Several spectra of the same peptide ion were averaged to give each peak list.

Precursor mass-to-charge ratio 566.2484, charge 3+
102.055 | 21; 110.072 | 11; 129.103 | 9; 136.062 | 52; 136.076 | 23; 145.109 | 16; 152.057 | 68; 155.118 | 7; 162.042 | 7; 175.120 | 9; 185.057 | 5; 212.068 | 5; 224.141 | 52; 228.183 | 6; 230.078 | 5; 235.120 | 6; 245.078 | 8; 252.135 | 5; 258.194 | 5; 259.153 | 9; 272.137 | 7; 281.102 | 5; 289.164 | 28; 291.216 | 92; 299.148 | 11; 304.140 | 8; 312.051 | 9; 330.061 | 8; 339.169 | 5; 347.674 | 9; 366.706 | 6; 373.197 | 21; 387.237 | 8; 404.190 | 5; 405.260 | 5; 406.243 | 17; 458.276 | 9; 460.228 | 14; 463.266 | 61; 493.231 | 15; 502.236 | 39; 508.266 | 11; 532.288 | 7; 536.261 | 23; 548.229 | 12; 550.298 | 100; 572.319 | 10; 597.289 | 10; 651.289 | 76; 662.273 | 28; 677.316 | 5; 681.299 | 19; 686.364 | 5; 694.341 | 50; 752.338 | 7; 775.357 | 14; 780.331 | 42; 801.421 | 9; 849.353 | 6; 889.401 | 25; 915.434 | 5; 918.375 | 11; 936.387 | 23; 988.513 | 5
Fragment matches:
550.30	y4
291.22	y1
651.29	b4
463.27	y3
780.33	b5
136.08	imm Y
536.26	b3
936.39	b7-H3PO4
373.20	b2
102.06	imm E
406.24	y2
145.11	whole tag
508.27	a3
259.15	b1
245.08	DE internal
752.34	a5
532.29	y4-H2O
366.71	y6-H3PO4++
849.35	b6-H2O
Peptide matches:
  [iTRAQ4plex]-NNYDESS[Phospho]LSGDK[iTRAQ4plex] (0.60)
  [iTRAQ4plex]-NNYDES[Phospho]SLSGDK[iTRAQ4plex] (0.35)
The doubt is over which residue is modified.

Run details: Sample organism: Plasmodium falciparum. Fragmentation by HCD.